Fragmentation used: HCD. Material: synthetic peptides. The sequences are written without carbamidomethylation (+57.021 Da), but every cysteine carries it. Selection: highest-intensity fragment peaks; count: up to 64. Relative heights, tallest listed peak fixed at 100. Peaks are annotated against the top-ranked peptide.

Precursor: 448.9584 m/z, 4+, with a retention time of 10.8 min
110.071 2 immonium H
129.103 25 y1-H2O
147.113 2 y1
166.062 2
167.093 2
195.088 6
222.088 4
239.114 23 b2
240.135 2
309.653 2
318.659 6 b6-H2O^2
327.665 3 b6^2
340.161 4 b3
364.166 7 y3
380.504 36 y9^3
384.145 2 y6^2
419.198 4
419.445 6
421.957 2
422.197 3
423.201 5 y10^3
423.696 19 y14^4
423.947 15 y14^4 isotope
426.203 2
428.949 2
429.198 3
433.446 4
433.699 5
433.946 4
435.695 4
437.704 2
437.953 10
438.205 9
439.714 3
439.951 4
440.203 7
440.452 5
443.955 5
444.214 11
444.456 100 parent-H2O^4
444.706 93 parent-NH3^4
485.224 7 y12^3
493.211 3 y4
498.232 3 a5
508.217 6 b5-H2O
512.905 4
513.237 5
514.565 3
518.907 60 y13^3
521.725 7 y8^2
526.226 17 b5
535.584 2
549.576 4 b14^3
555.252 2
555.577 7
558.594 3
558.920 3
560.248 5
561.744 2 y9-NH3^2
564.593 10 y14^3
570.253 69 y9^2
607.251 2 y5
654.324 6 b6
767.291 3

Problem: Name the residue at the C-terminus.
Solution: K, that is, lysine.

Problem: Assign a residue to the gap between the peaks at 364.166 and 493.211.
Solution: Here the gap is 129.045, a match for glutamate (E) with its residue mass of 129.043.

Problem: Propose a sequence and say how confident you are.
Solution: THTGEKPFKCNECGK (high, 99%)